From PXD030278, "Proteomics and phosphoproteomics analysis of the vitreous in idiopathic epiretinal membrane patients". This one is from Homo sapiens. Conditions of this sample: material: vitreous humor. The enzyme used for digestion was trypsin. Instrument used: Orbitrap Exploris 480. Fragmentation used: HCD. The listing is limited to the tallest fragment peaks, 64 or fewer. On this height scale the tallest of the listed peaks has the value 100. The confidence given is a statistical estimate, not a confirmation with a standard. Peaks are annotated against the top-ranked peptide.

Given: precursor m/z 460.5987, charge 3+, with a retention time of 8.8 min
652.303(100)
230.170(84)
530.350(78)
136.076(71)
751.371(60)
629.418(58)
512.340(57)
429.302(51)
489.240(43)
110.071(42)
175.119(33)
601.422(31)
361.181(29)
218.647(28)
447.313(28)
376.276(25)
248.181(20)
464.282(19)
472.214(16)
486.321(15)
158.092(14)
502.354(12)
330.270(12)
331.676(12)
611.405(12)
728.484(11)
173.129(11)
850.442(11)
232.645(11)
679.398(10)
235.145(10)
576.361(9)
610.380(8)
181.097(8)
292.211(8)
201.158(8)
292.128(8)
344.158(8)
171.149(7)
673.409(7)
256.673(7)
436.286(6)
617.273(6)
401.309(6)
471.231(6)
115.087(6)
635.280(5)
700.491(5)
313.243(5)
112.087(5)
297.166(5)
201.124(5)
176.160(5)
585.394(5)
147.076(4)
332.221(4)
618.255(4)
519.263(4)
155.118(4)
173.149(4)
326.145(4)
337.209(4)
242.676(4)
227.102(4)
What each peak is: 112.087: imm R-NH3, 136.076: imm Y, 158.092: y1-NH3, 173.129: internal-TV-CO, 175.119: y1, 181.097: y3^2, 201.124: internal-TV, 230.170: cleaved tag, 256.673: b3-H2O^2, 292.128: internal-YQ, 330.270: a1, 344.158: y3-NH3, 361.181: y3, 401.309: a2, 429.302: b2, 471.231: y4-H2O, 472.214: y4-NH3, 489.240: y4, 502.354: a3, 512.340: b3-H2O, 530.350: b3, 601.422: a4, 611.405: b4-H2O, 629.418: b4, 635.280: y5-NH3, 652.303: y5, 700.491: a5, 728.484: b5, 751.371: y6, 850.442: y7
Candidate sequences: {"K(+229.16)ATVVYQGER": "95%"}
Theoretical neutral mass: 1378.7772 Da; Precursor error: -2.1 ppm; Source protein: Beta-2-glycoprotein 1 (APOH, P02749); Protein positions: 270-279; Organism: Homo sapiens; Neutral mass: 1378.774 Da; Stretches of unproven order: K1-A2, G8-E9